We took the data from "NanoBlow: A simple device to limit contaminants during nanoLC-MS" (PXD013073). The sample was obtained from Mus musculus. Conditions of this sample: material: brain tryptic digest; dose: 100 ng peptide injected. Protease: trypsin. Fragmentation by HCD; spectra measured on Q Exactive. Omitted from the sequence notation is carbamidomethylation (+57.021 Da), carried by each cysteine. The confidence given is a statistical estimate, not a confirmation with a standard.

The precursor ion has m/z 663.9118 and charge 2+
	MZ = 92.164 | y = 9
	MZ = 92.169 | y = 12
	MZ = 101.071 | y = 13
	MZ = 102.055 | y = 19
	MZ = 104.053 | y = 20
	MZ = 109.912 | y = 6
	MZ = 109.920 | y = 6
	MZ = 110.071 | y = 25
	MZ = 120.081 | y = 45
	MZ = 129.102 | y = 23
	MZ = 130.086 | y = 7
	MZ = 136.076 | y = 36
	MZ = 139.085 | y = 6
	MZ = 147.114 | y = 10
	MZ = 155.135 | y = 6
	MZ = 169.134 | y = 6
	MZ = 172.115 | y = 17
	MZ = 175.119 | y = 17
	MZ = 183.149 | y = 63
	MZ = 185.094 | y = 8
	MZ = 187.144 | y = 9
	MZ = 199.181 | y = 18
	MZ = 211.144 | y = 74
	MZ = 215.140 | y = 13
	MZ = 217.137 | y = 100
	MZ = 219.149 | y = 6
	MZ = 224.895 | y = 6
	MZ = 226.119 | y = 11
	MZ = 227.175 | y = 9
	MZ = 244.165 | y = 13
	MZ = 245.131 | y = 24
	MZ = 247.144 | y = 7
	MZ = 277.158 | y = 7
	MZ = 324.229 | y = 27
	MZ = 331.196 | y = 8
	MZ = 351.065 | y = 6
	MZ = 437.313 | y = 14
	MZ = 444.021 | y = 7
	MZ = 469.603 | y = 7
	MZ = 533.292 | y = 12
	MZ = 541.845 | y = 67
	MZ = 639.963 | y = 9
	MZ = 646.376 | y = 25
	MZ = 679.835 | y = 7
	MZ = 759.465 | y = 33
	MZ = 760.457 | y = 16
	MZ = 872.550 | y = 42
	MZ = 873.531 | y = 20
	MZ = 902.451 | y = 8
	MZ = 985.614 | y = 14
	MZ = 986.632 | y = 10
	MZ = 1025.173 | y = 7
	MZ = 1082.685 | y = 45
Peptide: MIPLILLTTSPK [0.99]
Theoretical neutral mass: 1325.7992 Da; Mass error: +7.4 ppm; Matched intensity: 66%; Cleavages seen: 9 of 11; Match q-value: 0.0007; Observed mass: 1325.809 Da; Specificity: one end was not made by the enzyme; Stretches of unproven order: M1-I2
Fragment ions: 147.114 y1 +K, 244.165 y2 +P, 331.196 y3 +S, 533.292 y5 +TT, 646.376 y6 +L, 759.465 y7 +L, 872.550 y8 +I, 985.614 y9 +L, 1082.685 y10 +P, 541.845 y10^2+, 245.131 b2 +MI, 129.102 y1-H2O, 130.086 y1-NH3, 217.137 a2, 183.149 int(IP-CO), 185.094 int(SP), 187.144 int(LT-CO), 199.181 int(LI-CO), 211.144 int(IP), 215.140 int(LT), 227.175 int(LI), 324.229 int(IPL), 437.313 int(IPLI), 104.053 M immonium